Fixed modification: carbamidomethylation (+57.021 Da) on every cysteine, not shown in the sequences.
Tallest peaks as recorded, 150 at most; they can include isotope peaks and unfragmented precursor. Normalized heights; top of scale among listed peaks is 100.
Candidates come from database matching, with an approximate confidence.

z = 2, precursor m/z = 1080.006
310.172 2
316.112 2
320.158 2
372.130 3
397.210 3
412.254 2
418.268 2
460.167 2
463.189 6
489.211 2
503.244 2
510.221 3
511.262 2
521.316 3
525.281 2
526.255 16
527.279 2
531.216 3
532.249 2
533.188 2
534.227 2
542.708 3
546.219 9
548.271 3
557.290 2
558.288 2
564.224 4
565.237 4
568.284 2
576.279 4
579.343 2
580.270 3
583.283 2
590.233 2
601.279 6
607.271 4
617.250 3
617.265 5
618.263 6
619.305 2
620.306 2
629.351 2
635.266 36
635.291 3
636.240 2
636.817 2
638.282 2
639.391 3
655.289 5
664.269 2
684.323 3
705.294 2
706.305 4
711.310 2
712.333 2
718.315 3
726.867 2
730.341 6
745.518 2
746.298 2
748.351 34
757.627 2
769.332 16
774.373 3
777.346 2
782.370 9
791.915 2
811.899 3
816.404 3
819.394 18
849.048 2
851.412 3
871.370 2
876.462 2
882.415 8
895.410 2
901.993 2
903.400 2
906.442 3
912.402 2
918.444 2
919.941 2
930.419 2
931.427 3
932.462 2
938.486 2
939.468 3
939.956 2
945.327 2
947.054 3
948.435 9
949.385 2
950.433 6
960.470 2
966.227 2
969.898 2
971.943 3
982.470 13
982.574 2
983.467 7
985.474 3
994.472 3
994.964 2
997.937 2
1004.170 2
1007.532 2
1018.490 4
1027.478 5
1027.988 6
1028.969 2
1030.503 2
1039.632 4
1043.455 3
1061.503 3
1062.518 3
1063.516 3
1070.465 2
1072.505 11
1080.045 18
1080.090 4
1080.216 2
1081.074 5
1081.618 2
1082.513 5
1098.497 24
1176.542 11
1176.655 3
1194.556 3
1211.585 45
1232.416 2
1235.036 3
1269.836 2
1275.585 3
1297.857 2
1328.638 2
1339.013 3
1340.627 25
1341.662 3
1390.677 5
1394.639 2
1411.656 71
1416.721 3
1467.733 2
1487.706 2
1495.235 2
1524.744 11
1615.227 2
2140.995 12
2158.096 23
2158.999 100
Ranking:
* TAFDEAIAELDTLNEESYK	0.99
Modifications: none; Calculated mass: 2157.9954 Da; Backbone bonds with an ion: 14 of 18; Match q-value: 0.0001; Protein match: 14-3-3 protein beta/alpha (YWHAB, P31946); Measured neutral mass: 2157.997 Da; Stretches of unproven order: T1-F3, D4-E5, Y18-K19
Assigned peaks:
parent	2158.999
y12	1411.656
y10	1211.585
b6	635.266
b7	748.351
y11	1340.627
y9	1098.497
b8	819.394
y4	526.255
y6	769.332
y13	1524.744
b11	1176.542
b9	948.435
b5-H2O	546.219
y7	882.415
b7-H2O	730.341
b13	1390.677
y5	655.289
a6	607.271
b5	564.224
y10-NH3	1194.556
y3	397.210
b10	1061.503
b6-H2O	617.250
b14-NH3	1487.706
b3	320.158
b9-H2O	930.419
int(DEA)	316.112
y12-NH3	1394.639
int(NEES)	460.167
y2	310.172

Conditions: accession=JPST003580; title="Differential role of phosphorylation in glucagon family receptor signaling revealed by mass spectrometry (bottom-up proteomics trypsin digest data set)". Sample: Homo sapiens. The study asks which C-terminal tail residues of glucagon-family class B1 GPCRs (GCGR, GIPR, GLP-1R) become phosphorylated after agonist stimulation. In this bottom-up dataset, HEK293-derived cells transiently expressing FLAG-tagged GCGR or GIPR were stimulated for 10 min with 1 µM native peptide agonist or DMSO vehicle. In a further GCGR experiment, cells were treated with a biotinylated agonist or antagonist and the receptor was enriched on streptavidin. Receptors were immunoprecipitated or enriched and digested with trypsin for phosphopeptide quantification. Recorded for this sample: strain: FreeStyle 293-F; material: cells; treatment: glucagon (1-29); dose: 1 µM; time: 10 min. Digestion was done with trypsin.